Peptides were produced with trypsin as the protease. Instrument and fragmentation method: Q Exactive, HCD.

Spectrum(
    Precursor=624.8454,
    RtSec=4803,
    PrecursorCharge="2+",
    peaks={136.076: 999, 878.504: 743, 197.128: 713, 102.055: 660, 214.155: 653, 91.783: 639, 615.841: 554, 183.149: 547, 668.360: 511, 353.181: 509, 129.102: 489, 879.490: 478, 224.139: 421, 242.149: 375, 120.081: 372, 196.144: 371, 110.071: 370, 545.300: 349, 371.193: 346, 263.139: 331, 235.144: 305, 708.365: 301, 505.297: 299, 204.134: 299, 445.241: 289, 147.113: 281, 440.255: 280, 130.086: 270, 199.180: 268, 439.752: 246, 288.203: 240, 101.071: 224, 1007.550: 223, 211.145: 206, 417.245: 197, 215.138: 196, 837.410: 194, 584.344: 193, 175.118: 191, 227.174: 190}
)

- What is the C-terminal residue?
  Lysine (K).

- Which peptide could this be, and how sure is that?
  #1 QLEPIYTSLGK, confident, 99%

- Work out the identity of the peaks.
  imm(Y) 136.076, y8 878.504, imm(E) 102.055, a2 214.155, parent-H2O^2+ 615.841, int(PI-CO) 183.149, y6 668.360, b3-H2O 353.181, y1-H2O 129.102, b2-H2O 224.139, b2 242.149, b3 371.193, y5 505.297, y2 204.134, y1 147.113, y1-NH3 130.086, y8^2+ 439.752, a1 101.071, int(PI) 211.145
Likely interfering peptide: QLVHELDEAEYQEIR (3+), giving y1 175.118, y2 288.203, y3 417.245, y4 545.300, y5 708.365, y6 837.410